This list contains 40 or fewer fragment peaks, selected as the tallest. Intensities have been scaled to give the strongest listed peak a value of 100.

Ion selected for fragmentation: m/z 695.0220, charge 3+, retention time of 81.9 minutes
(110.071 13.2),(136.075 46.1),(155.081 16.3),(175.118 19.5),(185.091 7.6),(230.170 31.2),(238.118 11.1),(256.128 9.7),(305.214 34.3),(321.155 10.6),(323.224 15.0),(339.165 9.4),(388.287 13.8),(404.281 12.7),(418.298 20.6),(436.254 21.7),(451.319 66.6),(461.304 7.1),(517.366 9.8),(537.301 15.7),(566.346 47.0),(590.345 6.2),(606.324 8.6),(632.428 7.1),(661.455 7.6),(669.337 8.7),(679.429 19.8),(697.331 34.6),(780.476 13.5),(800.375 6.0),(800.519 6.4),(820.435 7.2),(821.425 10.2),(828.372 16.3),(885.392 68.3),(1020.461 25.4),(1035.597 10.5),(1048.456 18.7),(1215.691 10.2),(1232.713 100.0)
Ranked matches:
  [+304.2071]-MTC[+57.0215]MGYPGTTLDK[+304.2071] | 99%
Mods: a TMTpro tag on the N-terminus, carbamidomethylation on C3 and a TMTpro tag on K13
Chemical formula: C77[13C]14H149N17[15N]4O27S3
Calculated monoisotopic mass: 2082.0445 Da
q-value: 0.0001
Source protein: Alpha-N-acetylgalactosaminidase (Naga, Q9QWR8)
Residues: 125-137
Taxon: Mus musculus
Observed mass: 2082.044 Da
Peak labels:
- y1 +K[+304.2071], 451.32
- y2 +D, 566.35
- y3 +L, 679.43
- y4 +T, 780.48
- y7 +PGT, 1035.60
- b1 +[+304.2071]-M, 436.25
- b2 +T, 537.30
- b3 +C[+57.0215], 697.33
- b4 +M, 828.37
- b5 +G, 885.39
- b6 +Y, 1048.46
- a3, 669.34
- a4, 800.38
- a6, 1020.46
- int(PG), 155.08
- int(PGT-18), 238.12
- int(PGT), 256.13
- Y immonium, 136.08
- intact tag, 305.21

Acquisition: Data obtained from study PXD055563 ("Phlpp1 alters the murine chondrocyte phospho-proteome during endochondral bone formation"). Organism of origin: Mus musculus. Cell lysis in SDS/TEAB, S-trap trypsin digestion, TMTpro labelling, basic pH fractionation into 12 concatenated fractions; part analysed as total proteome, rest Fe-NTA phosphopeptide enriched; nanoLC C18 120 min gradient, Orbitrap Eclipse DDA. The sample: material: chondrocytes; extract: total protein (unenriched); fraction: 11. Protease: trypsin.